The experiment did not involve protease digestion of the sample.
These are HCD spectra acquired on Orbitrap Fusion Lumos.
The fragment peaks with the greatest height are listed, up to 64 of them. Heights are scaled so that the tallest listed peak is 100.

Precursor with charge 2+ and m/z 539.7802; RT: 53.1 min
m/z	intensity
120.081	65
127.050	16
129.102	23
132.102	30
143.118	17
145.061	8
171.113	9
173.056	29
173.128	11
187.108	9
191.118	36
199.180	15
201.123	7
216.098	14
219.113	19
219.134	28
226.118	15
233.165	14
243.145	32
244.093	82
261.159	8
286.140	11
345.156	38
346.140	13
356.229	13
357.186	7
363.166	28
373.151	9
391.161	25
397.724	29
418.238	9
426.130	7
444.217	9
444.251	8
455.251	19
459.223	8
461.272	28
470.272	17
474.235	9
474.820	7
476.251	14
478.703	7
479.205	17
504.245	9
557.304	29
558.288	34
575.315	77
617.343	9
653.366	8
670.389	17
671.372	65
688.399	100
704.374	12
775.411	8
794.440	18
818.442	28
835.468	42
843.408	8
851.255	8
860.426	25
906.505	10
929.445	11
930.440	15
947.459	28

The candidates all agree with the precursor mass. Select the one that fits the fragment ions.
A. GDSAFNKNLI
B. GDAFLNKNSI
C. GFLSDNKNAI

The answer is GDAFLNKNSI, option B. Matched b and y ions: 5 for A, 15 for B and 3 for C.

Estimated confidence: 99%
Peak annotations:
  132.10 y1
  219.13 y2
  461.27 y4
  575.32 y5
  688.40 y6
  835.47 y7
  418.24 y7 2+
  906.51 y8
  173.06 b2
  244.09 b3
  391.16 b4
  504.25 b5
  860.43 b8
  947.46 b9
  474.24 b9 2+
  201.12 y2-H2O
  557.30 y5-H2O
  558.29 y5-NH3
  670.39 y6-H2O
  671.37 y6-NH3
  818.44 y7-NH3
  373.15 b4-H2O
  929.45 b9-H2O
  930.44 b9-NH3
  145.06 a2
  216.10 a3
  363.17 a4
  476.25 a5
  191.12 internal AF-CO
  219.11 internal AF
  233.17 internal FL-CO
  243.15 internal NK
  261.16 internal FL
  356.23 internal LNK
  357.19 internal NKN
  444.22 internal NKNS
  470.27 internal LNKN
  120.08 imm(F)